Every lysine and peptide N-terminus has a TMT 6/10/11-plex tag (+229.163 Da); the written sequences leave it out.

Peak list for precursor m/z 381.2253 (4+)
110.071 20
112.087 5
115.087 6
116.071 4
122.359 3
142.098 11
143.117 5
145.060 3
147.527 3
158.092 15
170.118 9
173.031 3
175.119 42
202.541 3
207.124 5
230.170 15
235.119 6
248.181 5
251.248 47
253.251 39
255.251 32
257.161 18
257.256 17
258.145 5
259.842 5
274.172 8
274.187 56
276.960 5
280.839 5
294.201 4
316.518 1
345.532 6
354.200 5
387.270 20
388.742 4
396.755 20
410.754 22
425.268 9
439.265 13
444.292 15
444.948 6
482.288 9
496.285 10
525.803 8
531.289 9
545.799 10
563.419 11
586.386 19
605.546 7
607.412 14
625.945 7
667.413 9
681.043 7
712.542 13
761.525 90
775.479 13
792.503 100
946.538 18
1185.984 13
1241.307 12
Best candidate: VTRPHGNSGIVR
Confidence: secure, 99%
Mods: only the fixed ones
Formula: C62[13C]4H113N22[15N]O18
Calculated monoisotopic mass: 1520.8738 Da
Precursor error: -1.2 ppm
Matched intensity: 32%
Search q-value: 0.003
Observed mass: 1520.872 Da
Order taken from the database: V1-R3, P4-H5
Peak assignments:
175.119: y1
274.187: y2
387.270: y3
444.292: y4
586.386: b3
410.754: b5^2+
274.172: b5^3+
439.265: b6^2+
496.285: b7^2+
158.092: y1-NH3
257.161: y2-NH3
531.289: b8-NH3^2+
258.145: int(SGI)
110.071: H immonium
112.087: R-NH3 immonium
230.170: whole tag

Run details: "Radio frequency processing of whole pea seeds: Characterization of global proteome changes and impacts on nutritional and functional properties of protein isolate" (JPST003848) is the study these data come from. Organism(s): Lathyrus oleraceus subsp. oleraceus. Sample conditions: material: seed protein isolate. Digestion of the proteins employed trypsin. Analysis was carried out on Q Exactive.